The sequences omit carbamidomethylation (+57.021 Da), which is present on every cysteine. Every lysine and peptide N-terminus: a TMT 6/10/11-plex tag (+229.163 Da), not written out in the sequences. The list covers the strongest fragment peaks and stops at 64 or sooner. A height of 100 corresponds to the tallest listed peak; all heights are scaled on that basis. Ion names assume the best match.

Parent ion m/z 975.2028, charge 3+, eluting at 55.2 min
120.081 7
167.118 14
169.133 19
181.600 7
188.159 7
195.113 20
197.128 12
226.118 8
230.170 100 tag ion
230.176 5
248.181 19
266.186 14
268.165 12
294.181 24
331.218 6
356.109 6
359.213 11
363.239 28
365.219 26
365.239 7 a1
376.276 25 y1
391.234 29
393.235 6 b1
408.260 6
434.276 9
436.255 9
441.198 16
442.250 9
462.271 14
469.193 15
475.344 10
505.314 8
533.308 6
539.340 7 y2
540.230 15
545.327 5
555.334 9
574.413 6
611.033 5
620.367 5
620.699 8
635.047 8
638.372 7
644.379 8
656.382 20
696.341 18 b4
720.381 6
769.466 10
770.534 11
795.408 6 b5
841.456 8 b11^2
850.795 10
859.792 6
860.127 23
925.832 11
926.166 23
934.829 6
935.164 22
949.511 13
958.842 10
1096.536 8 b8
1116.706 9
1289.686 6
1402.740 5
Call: YSTDVSVDEVKALASLM(+15.99)TYK (confidence 90%)
Elemental formula: C122[13C]12H218N25[15N]3O41S
Calculated mass: 2922.5869 Da
Share of listed intensity explained: 22%
Bond coverage: 7 of 19
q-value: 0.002
Taxon: Rattus norvegicus
Residues the ladder does not order: S2-D4, S6-D8, E9-K11, A12-T18

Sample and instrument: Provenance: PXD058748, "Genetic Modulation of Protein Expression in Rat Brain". The analysed material came from Rattus norvegicus. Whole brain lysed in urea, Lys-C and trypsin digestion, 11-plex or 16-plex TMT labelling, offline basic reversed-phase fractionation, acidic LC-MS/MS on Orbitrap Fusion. The sample: material: whole brain. Cleaved with trypsin. Acquisition details: instrument Orbitrap Fusion, fragmentation HCD.